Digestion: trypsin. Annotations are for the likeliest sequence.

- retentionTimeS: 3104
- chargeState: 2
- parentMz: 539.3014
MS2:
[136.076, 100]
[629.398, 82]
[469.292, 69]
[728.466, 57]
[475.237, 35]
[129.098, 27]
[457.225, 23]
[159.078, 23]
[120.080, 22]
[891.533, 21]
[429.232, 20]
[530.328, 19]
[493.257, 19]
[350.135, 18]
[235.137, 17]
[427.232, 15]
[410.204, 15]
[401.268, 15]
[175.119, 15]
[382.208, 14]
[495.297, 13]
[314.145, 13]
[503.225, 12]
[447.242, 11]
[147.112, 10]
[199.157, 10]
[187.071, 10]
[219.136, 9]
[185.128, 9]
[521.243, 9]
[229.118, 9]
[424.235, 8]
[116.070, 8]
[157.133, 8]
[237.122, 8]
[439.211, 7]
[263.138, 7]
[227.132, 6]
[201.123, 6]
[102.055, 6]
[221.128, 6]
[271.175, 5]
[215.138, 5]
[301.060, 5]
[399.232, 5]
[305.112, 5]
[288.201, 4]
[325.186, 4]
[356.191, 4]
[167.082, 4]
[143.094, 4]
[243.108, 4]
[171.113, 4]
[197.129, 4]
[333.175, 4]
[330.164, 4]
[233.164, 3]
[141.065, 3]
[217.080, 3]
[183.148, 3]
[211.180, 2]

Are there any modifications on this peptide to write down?
Nope.

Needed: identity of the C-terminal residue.
Arginine (R)

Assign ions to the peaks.
y(1) +R (175.12); y(2) +L (288.20); y(4) +EL (530.33); y(5) +V (629.40); y(6) +V (728.47); y(7) +Y (891.53); b(2) +DA (187.07); b(3) +Y (350.14); y(2)-NH3 (271.18); a(2) (159.08); Imm-E (102.06); Imm-Y (136.08)

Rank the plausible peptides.
DAYVVELLR
Confidence: 99%

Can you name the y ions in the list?
y1, y2, y4, y5, y6 and y7.

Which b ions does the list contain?
b2 and b3.

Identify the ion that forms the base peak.
The ion observed at m/z 136.076 is Imm-Y. It represents the immonium ion of tyrosine.

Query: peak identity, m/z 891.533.
Peak m/z 891.533 -> y(7): the last 7 residues (YVVELLR), charge 1+.